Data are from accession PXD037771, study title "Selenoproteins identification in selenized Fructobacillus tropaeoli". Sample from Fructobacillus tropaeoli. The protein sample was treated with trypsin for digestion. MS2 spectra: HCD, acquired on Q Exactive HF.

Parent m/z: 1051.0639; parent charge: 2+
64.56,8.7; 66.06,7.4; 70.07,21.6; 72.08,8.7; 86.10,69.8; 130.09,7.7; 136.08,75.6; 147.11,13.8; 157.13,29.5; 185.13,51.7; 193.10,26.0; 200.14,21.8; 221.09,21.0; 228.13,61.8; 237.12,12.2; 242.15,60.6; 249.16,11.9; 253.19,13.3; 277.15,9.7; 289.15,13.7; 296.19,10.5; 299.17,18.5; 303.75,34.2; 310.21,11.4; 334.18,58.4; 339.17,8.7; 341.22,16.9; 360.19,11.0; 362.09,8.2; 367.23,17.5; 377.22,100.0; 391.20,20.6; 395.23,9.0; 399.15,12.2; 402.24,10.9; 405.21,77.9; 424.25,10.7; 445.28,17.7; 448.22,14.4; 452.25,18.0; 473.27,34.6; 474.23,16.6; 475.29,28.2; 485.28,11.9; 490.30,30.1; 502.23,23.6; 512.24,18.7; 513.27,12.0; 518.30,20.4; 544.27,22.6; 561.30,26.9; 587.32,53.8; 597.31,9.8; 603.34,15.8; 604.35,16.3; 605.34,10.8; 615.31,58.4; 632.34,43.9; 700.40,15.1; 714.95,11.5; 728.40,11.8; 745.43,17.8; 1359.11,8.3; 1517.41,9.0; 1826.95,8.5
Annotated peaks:
ion	m/z
a4	377.22
b4	405.21
imm Y	136.08
imm L/I	86.10
b3	242.15
internal LGY	334.18
b6-NH3	615.31
b2	185.13
b6	632.34
a5	490.30
a2	157.13
y4	475.29
imm P	70.07
internal YLN	391.20
b5	518.30
internal PDDAL	512.24
b7	745.43
internal LNI	341.22
a6	604.35
y5	603.34
internal GYLN	448.22
y1	147.11
internal PDDA	399.15
b7-NH3	728.40
y1-NH3	130.09
Best candidate: ALGYLNIPDDALIEQSQIK 99%
Elemental formula: C94H153N23O31
Calculated monoisotopic mass: 2100.1103 Da
Precursor mass error: +1.4 ppm
Protein: Ribonuclease J (rnj, A0A3F3H282)
Neutral mass: 2100.113 Da